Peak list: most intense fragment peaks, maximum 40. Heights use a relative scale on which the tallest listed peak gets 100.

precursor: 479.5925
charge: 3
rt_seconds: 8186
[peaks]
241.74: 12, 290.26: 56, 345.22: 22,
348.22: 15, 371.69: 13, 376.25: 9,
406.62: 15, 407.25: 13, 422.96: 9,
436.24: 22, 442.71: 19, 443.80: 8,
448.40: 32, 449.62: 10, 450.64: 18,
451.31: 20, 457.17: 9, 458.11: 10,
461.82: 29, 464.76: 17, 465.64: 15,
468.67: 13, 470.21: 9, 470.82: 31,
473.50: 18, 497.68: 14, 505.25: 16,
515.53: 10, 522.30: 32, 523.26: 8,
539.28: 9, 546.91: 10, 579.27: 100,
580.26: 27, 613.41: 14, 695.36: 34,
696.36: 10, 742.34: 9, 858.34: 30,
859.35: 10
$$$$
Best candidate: [TMT6plex]-AFGW[Trp->Kynurenin]YPHLGR 90%
PTMs: a TMT 6/10/11-plex tag on the N-terminus and oxidation to kynurenine on W4; Chemical formula: C66[13C]4H98N17[15N]O15; Theoretical neutral mass: 1435.7564 Da; Bond coverage: 6 of 9; From protein: Lactadherin (Mfge8, P21956); Species: Mus musculus; Neutral mass: 1435.756 Da; Residues whose order the peaks leave open: A1-F2, L8-R10
Ions assigned: 241.74 [y4(2+)]; 290.26 [y5(2+)]; 345.22 [y3]; 371.69 [y6(2+)]; 448.40 [b2]; 505.25 [b3]; 546.91 [b7(2+)]; 579.27 [y5]; 580.26 [y5 13C]; 695.36 [b4]; 696.36 [b4 13C]; 742.34 [y6]; 858.34 [b5]; 859.35 [b5 13C]

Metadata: The sample analysed here came from Mus musculus. The peptides result from digestion with trypsin. Which instrument and fragmentation? Orbitrap Fusion Lumos and CID. Fragment m/z values are accurate only to about 0.5.